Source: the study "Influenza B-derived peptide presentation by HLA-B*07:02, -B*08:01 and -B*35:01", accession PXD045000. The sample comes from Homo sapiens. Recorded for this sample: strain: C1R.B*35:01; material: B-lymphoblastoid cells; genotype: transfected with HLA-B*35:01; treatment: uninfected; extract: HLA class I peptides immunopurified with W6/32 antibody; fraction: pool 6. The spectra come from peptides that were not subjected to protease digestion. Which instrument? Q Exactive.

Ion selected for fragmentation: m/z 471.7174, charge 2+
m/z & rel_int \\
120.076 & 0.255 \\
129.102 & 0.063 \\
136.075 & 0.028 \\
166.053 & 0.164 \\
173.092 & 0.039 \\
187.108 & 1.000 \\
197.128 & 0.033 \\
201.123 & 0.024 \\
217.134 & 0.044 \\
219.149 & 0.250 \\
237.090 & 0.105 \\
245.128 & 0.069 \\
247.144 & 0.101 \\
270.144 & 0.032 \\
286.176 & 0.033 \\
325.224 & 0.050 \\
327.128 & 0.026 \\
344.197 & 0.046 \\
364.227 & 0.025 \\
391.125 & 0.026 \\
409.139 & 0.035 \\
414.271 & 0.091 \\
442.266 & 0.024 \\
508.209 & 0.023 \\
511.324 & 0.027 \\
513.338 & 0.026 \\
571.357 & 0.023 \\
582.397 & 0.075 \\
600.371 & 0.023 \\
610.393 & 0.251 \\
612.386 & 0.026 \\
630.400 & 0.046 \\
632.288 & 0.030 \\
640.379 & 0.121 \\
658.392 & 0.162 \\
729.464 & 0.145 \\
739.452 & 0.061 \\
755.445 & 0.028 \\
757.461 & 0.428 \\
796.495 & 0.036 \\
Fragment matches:
166.053: y1
237.090: y2
409.139: y4
508.209: y5
247.144: b2
173.092: y2-CH4SO
391.125: y4-H2O
632.288: y7-CH4SO
219.149: a2
Candidate sequences: {"FVTSVGDAM[Oxidation]": "confident, 99%"}
Calculated mass: 941.4164 Da; Bonds covered: 5 of 8; From protein: Pogo transposable element with ZNF domain (POGZ, Q7Z3K3); Observed mass: 941.420 Da; Order taken from the database: F1-V2, T3-S4, G6-D7
Another precursor seems to contribute: FPVKSVVPA [z=2] - y2 187.108, b2 245.128, y3 286.176, b3 344.197, y6 600.371, b6 658.392, b7 757.461, y8 796.495